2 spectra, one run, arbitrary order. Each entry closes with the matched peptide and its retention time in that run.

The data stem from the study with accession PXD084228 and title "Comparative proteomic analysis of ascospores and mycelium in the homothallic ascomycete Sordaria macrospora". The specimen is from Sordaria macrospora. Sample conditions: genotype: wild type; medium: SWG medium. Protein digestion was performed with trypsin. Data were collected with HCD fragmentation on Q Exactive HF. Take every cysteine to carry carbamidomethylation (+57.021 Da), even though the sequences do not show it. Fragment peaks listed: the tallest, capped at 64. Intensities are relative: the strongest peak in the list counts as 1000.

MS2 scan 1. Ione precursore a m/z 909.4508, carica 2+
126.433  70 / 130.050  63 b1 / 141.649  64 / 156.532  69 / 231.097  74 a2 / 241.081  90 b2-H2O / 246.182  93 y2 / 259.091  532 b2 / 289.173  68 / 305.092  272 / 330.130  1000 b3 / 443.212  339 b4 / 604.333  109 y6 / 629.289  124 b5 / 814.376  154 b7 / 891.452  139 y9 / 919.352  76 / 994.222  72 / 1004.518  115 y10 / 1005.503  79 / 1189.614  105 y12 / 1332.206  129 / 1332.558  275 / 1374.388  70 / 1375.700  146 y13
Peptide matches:
  [Formyl]-TEALWNALSEASGVDVK (90%)
Retention time: 87.0 min

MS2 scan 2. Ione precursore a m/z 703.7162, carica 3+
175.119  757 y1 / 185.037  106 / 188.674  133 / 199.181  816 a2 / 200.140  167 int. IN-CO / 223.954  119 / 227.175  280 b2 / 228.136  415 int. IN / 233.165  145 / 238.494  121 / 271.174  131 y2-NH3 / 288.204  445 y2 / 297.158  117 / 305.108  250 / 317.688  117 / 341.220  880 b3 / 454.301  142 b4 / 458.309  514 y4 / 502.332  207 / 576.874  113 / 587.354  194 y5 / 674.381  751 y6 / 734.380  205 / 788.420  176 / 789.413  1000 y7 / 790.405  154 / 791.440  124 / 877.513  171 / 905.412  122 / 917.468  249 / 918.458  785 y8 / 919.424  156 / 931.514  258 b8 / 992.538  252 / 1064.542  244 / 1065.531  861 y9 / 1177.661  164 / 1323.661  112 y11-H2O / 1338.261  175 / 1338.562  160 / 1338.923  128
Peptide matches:
  LINILSNYLFEN[Deamidated]SEGIIR (98%)
Retention time: 81.6 min